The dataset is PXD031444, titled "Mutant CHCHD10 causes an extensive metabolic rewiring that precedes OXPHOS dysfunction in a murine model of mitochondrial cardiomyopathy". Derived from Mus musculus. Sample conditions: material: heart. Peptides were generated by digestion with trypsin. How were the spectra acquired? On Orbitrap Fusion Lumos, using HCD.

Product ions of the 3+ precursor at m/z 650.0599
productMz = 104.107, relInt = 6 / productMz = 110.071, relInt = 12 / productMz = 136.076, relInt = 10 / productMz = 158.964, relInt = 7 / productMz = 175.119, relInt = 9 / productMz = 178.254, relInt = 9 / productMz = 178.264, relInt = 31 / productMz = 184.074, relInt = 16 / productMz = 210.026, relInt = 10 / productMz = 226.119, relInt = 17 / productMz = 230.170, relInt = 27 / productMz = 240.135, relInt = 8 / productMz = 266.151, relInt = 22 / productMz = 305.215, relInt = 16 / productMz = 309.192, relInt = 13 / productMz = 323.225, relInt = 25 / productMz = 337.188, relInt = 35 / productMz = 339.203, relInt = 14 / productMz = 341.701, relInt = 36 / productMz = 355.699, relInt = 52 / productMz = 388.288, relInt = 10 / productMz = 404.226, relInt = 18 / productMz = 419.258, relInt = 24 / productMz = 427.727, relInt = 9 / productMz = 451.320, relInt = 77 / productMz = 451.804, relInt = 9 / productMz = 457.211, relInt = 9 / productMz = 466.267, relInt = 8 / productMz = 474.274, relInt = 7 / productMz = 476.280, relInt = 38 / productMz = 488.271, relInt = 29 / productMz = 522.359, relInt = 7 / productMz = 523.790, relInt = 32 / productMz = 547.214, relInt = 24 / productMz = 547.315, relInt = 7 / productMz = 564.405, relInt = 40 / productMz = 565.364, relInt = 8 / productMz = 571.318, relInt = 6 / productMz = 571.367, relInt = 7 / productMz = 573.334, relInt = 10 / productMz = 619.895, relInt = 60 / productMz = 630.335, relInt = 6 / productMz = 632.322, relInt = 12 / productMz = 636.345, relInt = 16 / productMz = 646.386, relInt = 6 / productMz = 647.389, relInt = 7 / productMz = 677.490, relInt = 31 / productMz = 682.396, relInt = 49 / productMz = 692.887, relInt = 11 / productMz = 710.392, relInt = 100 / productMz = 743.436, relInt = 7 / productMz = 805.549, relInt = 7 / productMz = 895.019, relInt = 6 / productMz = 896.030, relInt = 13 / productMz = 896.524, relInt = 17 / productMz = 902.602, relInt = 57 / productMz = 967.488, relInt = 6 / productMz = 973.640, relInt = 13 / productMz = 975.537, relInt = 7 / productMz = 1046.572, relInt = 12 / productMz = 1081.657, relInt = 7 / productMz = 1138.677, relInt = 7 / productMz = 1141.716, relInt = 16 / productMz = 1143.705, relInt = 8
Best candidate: [+304.2071]-NGPHPPAAPQLLK[+304.2071] (firm)
Calculated monoisotopic mass: 1947.1551 Da; Error: +1.4 ppm; Matched intensity: 67%; Bond coverage: 11 of 12; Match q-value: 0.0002; Protein's organism: Mus musculus
Annotated peaks:
mz,ion
110.071,immonium H
226.119,int(PQ)
240.135,int(PAA)
266.151,int(PPA)
305.215,tag ion
337.188,int(PPAA)
339.203,int(PQL)
355.699,b4^2
404.226,b5^2
419.258,b1
451.320,y1
451.804,y5^2
476.280,b2
488.271,b7^2
523.790,b8^2
564.405,y2
571.367,y8^2
573.334,b3
619.895,y9^2
636.345,b10^2
677.490,y3
682.396,a4
692.887,b11^2
710.392,b4
805.549,y4
902.602,y5
973.640,y6
975.537,b7
1046.572,b8